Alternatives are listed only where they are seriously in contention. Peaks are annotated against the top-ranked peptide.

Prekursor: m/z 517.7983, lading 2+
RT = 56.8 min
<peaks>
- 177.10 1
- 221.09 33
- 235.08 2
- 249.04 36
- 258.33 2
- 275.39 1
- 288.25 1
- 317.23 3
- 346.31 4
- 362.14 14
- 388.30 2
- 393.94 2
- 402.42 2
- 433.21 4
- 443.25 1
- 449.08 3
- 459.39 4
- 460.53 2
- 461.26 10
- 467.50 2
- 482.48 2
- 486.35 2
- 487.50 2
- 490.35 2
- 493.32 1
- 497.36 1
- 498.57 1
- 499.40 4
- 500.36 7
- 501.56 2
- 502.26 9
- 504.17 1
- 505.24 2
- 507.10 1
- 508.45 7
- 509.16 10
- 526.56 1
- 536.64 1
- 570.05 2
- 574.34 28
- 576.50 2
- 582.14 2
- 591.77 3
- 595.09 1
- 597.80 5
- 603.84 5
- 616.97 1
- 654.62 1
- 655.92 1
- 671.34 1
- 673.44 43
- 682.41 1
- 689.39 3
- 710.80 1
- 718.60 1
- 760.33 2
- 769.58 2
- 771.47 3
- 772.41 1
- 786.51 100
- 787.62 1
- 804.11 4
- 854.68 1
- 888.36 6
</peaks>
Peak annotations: 221.09 (a2), 249.04 (b2), 346.31 (y3), 362.14 (b3), 433.21 (a4), 459.39 (y4), 461.26 (b4), 467.50 (y8++), 574.34 (y5), 576.50 (b5), 673.44 (y6), 689.39 (b6), 786.51 (y7), 787.62 (y7 iso1), 888.36 (b8)
Sequence: TFLVDLAQK [very strong, 99%]
Monoisotopic mass: 1033.5808 Da | Bonds covered: 7 of 8 | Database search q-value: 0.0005 | Observed mass: 1033.582 Da | Residues whose order the peaks leave open: A7-Q8

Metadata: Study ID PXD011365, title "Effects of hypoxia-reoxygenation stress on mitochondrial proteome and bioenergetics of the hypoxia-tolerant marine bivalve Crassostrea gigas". The sample is from Magallana gigas. Experimental condition: material: gill mitochondria. Peptides were generated by digestion with trypsin. The spectra were recorded with CID fragmentation. The fragment scans are low resolution (about ±0.5 m/z).